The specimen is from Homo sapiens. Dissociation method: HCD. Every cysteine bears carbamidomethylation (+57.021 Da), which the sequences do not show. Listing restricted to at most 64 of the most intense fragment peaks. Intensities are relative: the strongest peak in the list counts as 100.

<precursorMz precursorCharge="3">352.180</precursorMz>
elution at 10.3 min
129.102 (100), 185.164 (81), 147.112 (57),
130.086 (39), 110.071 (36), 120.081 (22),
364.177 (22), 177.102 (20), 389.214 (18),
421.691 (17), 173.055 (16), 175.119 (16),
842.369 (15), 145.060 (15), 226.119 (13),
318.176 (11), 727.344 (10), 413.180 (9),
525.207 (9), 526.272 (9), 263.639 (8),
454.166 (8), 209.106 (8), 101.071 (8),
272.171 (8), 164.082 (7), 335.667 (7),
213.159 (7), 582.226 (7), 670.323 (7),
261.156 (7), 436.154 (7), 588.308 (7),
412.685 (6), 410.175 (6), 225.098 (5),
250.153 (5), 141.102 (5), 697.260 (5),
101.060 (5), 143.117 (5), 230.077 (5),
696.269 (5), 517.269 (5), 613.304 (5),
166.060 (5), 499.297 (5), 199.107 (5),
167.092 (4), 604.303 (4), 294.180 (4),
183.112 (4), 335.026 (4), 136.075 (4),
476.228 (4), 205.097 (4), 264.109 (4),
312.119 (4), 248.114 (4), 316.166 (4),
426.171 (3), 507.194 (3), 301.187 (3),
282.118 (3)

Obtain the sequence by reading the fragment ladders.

The neutral mass calculated from the precursor m/z 352.180 and charge 3+ is 1053.518 Da.

y ions read from the C-terminal end; the starting point is water plus a proton (19.018):
y1 147.112: +128.094 = K
y2 261.156: +114.044 = N
y3 318.176: +57.020 = G
y4 389.214: +71.038 = A
y5 526.272: +137.058 = H
y6 613.304: +87.032 = S
y7 670.323: +57.019 = G
y8 727.344: +57.021 = G
y9 842.369: +115.025 = perhaps D
Gap from the last y ion to MH+: 212.16 = a gap, perhaps L/I + V

These steps get as far as <gap 212.16><gap 115.025>GGSHAGNK, leaving the gaps open.

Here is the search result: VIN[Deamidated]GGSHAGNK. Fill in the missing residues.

VI weighs 212.152, for the gap of 212.16.
N[Deamidated] weighs 115.027, for the gap of 115.025.
The peptide's calculated mass is 1053.520 Da.

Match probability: 99%
Assignments:
- y1-H2O, 129.102
- a2, 185.164
- y1, 147.112
- y1-NH3, 130.086
- imm. H, 110.071
- y8 2+, 364.177
- y4, 389.214
- y9 2+, 421.691
- internal-N[Deamidated]G, 173.055
- y9, 842.369
- internal-GS, 145.060
- y3, 318.176
- y8, 727.344
- y9-NH3 2+, 413.180
- y5, 526.272
- y5 2+, 263.639
- y7 2+, 335.667
- b2, 213.159
- y7, 670.323
- y2, 261.156
- y9-H2O 2+, 412.685
- internal-SH, 225.098
- internal-N[Deamidated]GG, 230.077
- y6, 613.304
- internal-GSH-H2O, 264.109
- internal-GSH, 282.118